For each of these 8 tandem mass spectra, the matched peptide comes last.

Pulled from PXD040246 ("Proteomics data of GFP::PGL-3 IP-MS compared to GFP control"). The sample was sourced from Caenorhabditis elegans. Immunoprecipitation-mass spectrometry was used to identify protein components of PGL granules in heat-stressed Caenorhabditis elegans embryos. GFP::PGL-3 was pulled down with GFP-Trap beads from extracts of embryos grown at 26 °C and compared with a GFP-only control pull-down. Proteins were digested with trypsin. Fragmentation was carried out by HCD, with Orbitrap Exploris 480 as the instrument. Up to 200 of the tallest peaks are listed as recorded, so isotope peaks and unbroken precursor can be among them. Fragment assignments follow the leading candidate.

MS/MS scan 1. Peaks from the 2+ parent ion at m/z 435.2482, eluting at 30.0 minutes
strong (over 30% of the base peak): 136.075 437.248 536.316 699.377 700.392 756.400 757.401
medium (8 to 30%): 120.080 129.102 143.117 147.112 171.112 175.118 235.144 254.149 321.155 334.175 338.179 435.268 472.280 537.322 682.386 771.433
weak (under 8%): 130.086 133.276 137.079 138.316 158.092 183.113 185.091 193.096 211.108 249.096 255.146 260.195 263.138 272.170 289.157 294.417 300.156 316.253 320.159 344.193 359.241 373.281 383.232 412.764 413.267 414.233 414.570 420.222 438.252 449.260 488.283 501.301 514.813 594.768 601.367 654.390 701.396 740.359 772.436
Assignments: 175.118 y1 +R, 338.179 y2 +Y, 437.248 y3 +V, 536.316 y4 +V, 699.377 y5 +Y, 756.400 y6 +G, 171.112 b2 +LG, 334.175 b3 +Y, 158.092 y1-17, 321.155 y2-17, 420.222 y3-17, 143.117 a2, 235.144 int(YV-28), 263.138 int(YV), 320.159 int(GYV), 136.075 immonium Y, 137.079 immonium Y iso1, 438.252 y3 iso1, 537.322 y4 iso1, 757.401 y6 iso1
Proposed sequence: LGYVVYR
Reliability: 99%
Chemical formula: C42H64N10O10
Explained intensity: 64%
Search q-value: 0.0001

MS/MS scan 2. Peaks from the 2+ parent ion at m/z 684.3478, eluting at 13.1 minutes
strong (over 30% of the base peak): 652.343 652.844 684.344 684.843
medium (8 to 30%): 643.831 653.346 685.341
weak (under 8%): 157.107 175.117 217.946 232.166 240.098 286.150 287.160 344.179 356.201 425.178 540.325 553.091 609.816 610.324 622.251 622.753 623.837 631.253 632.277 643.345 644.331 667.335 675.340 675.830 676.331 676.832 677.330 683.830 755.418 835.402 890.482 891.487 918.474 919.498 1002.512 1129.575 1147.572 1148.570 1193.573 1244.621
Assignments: 175.117 y1 +R, 356.201 b3 +RAQ, 540.325 b5 +LA, 755.418 b7 +SQ, 918.474 b8 +Y, 1193.573 b10 +M[+15.9949]Q, 157.107 y1-18, 286.150 y2-17, 835.402 y7-64, 1129.575 b10-64, 890.482 a8, 652.343 precursor-64^2, 675.340 precursor-18^2, 675.830 precursor-17^2, 684.344 precursor^2, 652.844 precursor-64^2 iso1, 653.346 precursor-64^2 iso2, 676.331 precursor-17^2 iso1, 676.832 precursor-17^2 iso2, 677.330 precursor-17^2 iso3, 684.843 precursor^2 iso1, 685.341 precursor^2 iso2, 891.487 a8 iso1
Proposed sequence: RAQLASQYM[+15.9949]QR
Reliability: 90%
Chemical formula: C56H94N20O18S
Explained intensity: 91%
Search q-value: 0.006

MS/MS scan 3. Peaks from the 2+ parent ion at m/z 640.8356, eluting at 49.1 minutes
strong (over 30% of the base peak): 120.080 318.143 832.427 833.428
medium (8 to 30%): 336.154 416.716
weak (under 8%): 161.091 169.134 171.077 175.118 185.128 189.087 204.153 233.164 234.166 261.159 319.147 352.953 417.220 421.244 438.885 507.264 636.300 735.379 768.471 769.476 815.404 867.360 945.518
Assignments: 175.118 y1 +R, 507.264 y4 +AFN, 636.300 y5 +E, 735.379 y6 +V, 832.427 y7 +P, 416.716 y7^2, 945.518 y8 +I, 189.087 b2 +TS, 336.154 b3 +F, 815.404 y7-17, 171.077 b2-18, 318.143 b3-18, 161.091 a2, 233.164 int(FI-28), 261.159 int(FI), 120.080 immonium F, 234.166 int(FI-28) iso1, 319.147 b3-18 iso1, 417.220 y7^2 iso1, 833.428 y7 iso1
Proposed sequence: TSFIPVEAFNR
Reliability: 99%
Chemical formula: C59H89N15O17
Explained intensity: 91%
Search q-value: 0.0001

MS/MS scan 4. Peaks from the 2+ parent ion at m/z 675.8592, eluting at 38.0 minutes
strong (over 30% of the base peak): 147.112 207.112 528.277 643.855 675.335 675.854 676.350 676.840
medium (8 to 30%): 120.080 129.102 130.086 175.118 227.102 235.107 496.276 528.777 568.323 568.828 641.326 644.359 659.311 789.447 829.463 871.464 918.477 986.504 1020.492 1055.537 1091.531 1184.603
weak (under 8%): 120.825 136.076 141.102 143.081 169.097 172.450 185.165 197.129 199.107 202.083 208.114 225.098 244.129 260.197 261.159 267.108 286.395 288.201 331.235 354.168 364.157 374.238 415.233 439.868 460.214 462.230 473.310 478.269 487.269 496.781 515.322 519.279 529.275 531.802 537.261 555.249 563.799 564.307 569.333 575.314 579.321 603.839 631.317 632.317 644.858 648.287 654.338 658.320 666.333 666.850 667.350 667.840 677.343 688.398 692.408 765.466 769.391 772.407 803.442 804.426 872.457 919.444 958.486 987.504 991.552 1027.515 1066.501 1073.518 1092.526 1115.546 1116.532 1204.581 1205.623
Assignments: 147.112 y1 +K, 260.197 y2 +I, 331.235 y3 +A, 579.321 y5 +M[+15.9949]T, 692.408 y6 +L, 829.463 y7 +H, 415.233 y7^2, 958.486 y8 +E, 1055.537 y9 +P, 528.277 y9^2, 563.799 y10^2 +A, 659.311 b6, 772.407 b7 +L, 919.444 b8 +M[+15.9949], 460.214 b8^2, 1020.492 b9 +T, 1091.531 b10 +A, 1204.581 b11 +I, 129.102 y1-18, 130.086 y1-17, 515.322 y5-64, 765.466 y7-64, 991.552 y9-64, 519.279 y9-18^2, 531.802 y10-64^2, 207.112 b2-18, 1027.515 b10-64, 1073.518 b10-18, 537.261 b10-18^2, 197.129 a2, 631.317 a6, 643.855 precursor-64^2, 666.850 precursor-18^2, 675.854 precursor^2, 208.114 b2-18 iso1, 528.777 y9^2 iso1, 529.275 y9^2 iso2, 632.317 a6 iso1, 644.359 precursor-64^2 iso1, 644.858 precursor-64^2 iso2, 667.350 precursor-18^2 iso1, 676.350 precursor^2 iso1, 1092.526 b10 iso1
Proposed sequence: [-17.0265]-QLAPEHLM[+15.9949]TAIK
Reliability: 99%
Chemical formula: C60H99N15O18S
Explained intensity: 55%
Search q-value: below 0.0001

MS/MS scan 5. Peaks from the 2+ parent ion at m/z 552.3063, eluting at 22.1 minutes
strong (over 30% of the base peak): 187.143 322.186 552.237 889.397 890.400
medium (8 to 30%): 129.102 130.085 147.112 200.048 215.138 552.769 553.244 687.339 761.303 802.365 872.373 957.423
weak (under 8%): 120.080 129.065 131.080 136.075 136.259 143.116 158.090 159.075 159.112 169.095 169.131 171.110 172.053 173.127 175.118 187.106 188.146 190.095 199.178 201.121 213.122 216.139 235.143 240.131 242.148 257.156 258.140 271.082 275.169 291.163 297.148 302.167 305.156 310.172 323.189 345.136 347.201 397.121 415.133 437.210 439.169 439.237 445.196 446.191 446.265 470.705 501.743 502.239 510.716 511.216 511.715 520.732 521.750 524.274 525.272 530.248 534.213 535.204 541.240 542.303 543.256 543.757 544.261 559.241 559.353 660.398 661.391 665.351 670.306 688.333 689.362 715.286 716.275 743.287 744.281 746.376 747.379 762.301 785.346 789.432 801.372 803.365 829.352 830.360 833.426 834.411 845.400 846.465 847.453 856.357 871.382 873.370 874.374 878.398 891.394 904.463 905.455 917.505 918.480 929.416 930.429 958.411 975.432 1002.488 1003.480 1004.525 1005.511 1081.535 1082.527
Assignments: 175.118 y1 +R, 347.201 y3 +AT, 446.265 y4 +V, 559.353 y5 +I, 660.398 y6 +T, 789.432 y7 +E, 846.465 y8 +G, 917.505 y9 +A, 1004.525 y10 +S, 187.106 b2 +VS, 258.140 b3 +A, 158.090 y1-17, 322.186 y6-17^2, 169.095 b2-18, 240.131 b3-18, 297.148 b4-18, 159.112 a2
Proposed sequence: VSAGETIVATR
Reliability: 90%
Chemical formula: C46H82N14O17
Explained intensity: 18%
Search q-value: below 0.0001

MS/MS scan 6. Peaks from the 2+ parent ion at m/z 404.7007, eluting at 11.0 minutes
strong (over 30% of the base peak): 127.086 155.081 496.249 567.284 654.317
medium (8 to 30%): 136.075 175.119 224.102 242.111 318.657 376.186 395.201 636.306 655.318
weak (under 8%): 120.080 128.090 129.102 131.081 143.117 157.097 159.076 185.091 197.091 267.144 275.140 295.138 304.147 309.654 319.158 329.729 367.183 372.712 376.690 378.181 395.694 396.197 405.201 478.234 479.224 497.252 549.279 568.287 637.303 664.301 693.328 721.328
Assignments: 175.119 y1 +R, 395.201 y3 +GY, 496.249 y4 +T, 567.284 y5 +A, 654.317 y6 +S, 376.186 y7^2 +P, 155.081 b2 +GP, 242.111 b3 +S, 478.234 y4-18, 479.224 y4-17, 549.279 y5-18, 275.140 y5-18^2, 636.306 y6-18, 318.657 y6-18^2, 367.183 y7-18^2, 224.102 b3-18, 295.138 b4-18, 127.086 a2, 395.694 precursor-18^2, 131.081 int(SA-28), 157.097 int(PS-28), 159.076 int(SA), 185.091 int(PS), 136.075 immonium Y, 128.090 a2 iso1, 319.158 y6-18^2 iso1, 376.690 y7^2 iso1, 497.252 y4 iso1, 568.287 y5 iso1, 655.318 y6 iso1
Proposed sequence: GPSATGYR
Reliability: 99%
Chemical formula: C34H53N11O12
Explained intensity: 90%
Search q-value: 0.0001

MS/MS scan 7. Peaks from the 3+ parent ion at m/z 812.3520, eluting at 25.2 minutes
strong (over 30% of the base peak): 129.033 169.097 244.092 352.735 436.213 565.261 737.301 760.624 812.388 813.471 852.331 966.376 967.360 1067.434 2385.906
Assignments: 436.213 y4, 565.261 y5 +E, 737.301 y7 +GD, 852.331 y8 +D, 966.376 y9 +N, 1067.434 y10 +T, 169.097 b2 +AP, 244.092 int(NE)
Proposed sequence: APSPTVESLNEDQTNDGDESSSR
Reliability: 90%
Chemical formula: C95H151N29O46
Explained intensity: 59%
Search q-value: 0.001

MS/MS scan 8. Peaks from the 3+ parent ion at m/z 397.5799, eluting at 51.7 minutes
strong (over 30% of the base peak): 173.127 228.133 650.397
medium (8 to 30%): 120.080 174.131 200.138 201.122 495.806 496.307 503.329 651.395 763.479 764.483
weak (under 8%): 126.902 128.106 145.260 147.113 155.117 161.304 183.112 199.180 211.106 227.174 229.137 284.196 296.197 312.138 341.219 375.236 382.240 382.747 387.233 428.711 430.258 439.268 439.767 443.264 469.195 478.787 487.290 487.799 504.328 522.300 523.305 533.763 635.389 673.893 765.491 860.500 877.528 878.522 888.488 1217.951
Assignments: 147.113 y1 +K, 503.329 y4 +SLR, 650.397 y5 +F, 763.479 y6 +L, 382.240 y6^2, 877.528 y7 +N, 439.268 y7^2, 495.806 y8^2 +L, 201.122 b2 +SI, 200.138 y3-17^2, 860.500 y7-17, 430.258 y7-18^2, 487.290 y8-17^2, 183.112 b2-18, 296.197 b3-18, 173.127 a2, 199.180 int(IL-28), 227.174 int(IL), 228.133 int(LN), 341.219 int(ILN), 120.080 immonium F, 174.131 a2 iso1, 229.137 int(LN) iso1, 439.767 y7^2 iso1, 496.307 y8^2 iso1, 504.328 y4 iso1, 651.395 y5 iso1, 764.483 y6 iso1, 765.491 y6 iso2
Proposed sequence: SILNLFSLRK
Reliability: 99%
Chemical formula: C55H95N15O14
Explained intensity: 83%
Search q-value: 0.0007